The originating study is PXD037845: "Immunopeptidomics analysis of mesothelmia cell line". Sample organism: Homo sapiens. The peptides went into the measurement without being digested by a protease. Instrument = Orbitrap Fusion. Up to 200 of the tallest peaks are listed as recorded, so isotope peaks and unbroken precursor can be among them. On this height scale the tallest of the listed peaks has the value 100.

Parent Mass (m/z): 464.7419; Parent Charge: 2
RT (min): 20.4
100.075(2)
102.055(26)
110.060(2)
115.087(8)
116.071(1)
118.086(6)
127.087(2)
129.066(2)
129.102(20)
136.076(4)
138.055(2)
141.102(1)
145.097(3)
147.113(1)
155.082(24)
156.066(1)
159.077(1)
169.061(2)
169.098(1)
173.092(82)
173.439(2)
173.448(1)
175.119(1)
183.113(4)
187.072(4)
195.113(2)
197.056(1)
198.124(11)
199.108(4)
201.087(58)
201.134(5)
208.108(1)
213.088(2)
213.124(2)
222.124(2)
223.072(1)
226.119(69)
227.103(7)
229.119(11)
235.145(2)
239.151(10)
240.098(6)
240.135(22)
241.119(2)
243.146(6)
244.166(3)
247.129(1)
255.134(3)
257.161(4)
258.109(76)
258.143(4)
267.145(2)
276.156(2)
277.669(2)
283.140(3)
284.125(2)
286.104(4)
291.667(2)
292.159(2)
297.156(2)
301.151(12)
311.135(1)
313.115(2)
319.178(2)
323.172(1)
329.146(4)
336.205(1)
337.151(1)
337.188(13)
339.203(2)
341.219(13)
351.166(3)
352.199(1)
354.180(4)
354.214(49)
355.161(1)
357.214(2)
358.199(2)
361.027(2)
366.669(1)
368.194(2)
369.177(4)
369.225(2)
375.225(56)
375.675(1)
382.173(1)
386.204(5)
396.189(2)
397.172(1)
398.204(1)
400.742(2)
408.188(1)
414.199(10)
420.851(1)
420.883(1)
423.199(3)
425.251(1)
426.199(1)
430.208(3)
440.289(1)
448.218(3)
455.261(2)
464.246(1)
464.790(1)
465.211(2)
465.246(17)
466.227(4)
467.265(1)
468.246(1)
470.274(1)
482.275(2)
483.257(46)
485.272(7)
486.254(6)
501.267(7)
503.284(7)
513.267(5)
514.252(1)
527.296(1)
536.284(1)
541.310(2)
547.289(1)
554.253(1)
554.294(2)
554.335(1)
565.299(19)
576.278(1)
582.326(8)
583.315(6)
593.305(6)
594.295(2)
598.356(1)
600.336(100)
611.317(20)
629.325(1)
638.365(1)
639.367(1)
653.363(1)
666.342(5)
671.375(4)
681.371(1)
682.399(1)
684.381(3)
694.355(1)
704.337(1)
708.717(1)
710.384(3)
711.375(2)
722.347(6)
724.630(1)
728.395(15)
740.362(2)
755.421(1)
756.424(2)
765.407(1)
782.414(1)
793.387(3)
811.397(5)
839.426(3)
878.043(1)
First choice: AEGAPQKEV
Posterior probability: 99%
Mods: none
Molecular formula: C39H65N11O15
Error: +3.3 ppm
Matched intensity: 66%
Protein: Phosphatidylinositol 5-phosphate 4-kinase type-2 gamma (PIP4K2C, Q8TBX8)
Protein positions: 359-367
Precursor neutral mass: 927.469 Da
Order taken from the database: A1-E2
Peak annotations: 118.086 -> y1 | 247.129 -> y2 | 375.225 -> y3 | 503.284 -> y4 | 600.336 -> y5 | 671.375 -> y6 | 728.395 -> y7 | 201.087 -> b2 | 258.109 -> b3 | 329.146 -> b4 | 426.199 -> b5 | 554.253 -> b6 | 811.397 -> b8 | 100.075 -> y1-H2O | 229.119 -> y2-H2O | 357.214 -> y3-H2O | 358.199 -> y3-NH3 | 485.272 -> y4-H2O | 486.254 -> y4-NH3 | 582.326 -> y5-H2O | 583.315 -> y5-NH3 | 291.667 -> y5-H2O^2 | 292.159 -> y5-NH3^2 | 653.363 -> y6-H2O | 710.384 -> y7-H2O | 711.375 -> y7-NH3 | 839.426 -> y8-H2O | 240.098 -> b3-H2O | 311.135 -> b4-H2O | 408.188 -> b5-H2O | 793.387 -> b8-H2O | 173.092 -> a2 | 301.151 -> a4 | 398.204 -> a5 | 129.066 -> int GA | 141.102 -> int AP-CO | 159.077 -> int EG-CO | 169.061 -> int EG-H2O | 169.098 -> int AP | 187.072 -> int EG | 198.124 -> int PQ-CO | 226.119 -> int PQ | 257.161 -> int QK | 297.156 -> int APQ | 354.180 -> int GAPQ | 354.214 -> int PQK | 355.161 -> int EGAP | 368.194 -> int QKE-H2O | 386.204 -> int QKE | 425.251 -> int APQK | 483.257 -> int PQKE | 102.055 -> Imm-E